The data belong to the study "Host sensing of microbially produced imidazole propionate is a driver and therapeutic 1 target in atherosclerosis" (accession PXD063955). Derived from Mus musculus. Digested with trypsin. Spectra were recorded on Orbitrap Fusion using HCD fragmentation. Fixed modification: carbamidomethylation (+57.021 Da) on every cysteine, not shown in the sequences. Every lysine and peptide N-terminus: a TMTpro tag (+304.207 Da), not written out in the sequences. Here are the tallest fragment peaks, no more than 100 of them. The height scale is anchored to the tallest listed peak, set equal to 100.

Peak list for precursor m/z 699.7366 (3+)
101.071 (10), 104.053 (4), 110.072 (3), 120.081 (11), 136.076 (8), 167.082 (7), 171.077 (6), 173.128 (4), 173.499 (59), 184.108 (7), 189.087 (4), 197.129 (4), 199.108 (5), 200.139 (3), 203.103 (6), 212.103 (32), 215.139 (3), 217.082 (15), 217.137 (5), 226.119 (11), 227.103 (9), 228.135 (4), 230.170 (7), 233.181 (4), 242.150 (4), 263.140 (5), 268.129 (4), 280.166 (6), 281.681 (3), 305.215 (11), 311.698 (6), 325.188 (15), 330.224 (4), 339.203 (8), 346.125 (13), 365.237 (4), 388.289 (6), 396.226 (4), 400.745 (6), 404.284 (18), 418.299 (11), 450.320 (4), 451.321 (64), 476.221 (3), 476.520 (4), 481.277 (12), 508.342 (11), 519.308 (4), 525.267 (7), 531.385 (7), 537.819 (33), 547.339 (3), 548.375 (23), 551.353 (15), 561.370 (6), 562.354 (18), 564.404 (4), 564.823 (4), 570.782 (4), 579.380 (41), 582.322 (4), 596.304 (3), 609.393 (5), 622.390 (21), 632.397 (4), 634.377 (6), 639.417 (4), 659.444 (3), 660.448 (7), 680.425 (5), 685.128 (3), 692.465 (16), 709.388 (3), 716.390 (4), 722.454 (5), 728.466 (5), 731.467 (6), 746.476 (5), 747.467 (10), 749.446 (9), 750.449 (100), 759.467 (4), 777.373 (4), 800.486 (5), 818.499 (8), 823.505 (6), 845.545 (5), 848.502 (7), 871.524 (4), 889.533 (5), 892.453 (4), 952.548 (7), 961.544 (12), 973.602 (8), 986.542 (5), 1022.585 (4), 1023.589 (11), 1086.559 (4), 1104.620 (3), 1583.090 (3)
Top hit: VFAQPNLAEMIQK
Certainty: firm, 99%
Modified residues: only the fixed ones; Formula: C83[13C]14H159N19[15N]4O25S; Theoretical neutral mass: 2096.1949 Da; Explained intensity: 42%; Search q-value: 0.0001; Protein: Sphingomyelin phosphodiesterase 4 (Smpd4, Q6ZPR5); Protein positions: 471-483; Measured neutral mass: 2096.188 Da
Assigned peaks: 101.07 [Imm-Q], 104.05 [Imm-M], 120.08 [Imm-F], 281.68 [y(2)-NH3++], 305.22 [cleaved tag], 325.19 [int. PNL], 396.23 [int. PNLA], 404.28 [b(1)], 451.32 [y(1)], 525.27 [int. PNLAE], 551.35 [b(2)], 561.37 [y(2)-H2O], 562.35 [y(2)-NH3], 579.38 [y(2)], 622.39 [b(3)], 692.47 [y(3)], 722.45 [a(4)], 750.45 [b(4)], 823.51 [y(4)], 952.55 [y(5)], 961.54 [b(6)], 1023.59 [y(6)]